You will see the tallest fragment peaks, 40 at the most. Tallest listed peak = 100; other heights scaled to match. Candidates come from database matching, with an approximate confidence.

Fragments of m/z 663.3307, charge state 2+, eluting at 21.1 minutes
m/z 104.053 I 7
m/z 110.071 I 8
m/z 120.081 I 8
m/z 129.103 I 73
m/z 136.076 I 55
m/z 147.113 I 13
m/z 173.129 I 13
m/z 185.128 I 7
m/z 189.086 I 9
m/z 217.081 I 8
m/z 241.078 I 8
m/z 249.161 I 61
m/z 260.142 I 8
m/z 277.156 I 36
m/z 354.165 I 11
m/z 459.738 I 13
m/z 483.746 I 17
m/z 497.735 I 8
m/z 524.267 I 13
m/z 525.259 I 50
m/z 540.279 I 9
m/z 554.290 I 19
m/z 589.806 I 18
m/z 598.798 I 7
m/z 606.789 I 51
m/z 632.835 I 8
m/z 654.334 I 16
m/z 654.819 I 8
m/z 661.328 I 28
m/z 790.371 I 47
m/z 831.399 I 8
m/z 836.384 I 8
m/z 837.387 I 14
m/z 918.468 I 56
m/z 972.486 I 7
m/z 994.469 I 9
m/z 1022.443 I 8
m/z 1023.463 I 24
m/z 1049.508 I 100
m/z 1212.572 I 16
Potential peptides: no confident match

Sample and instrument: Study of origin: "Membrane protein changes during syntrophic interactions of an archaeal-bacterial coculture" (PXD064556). The study's record names Nitratidesulfovibrio vulgaris str. Hildenborough and Methanococcus maripaludis S2. Experimental condition: treatment: monoculture; material: whole cells; medium: CCMA medium, anaerobic, 37 °C; time: stationary phase. Proteolysis: trypsin. Tandem mass spectra were obtained on Orbitrap Exploris 480 by means of HCD fragmentation.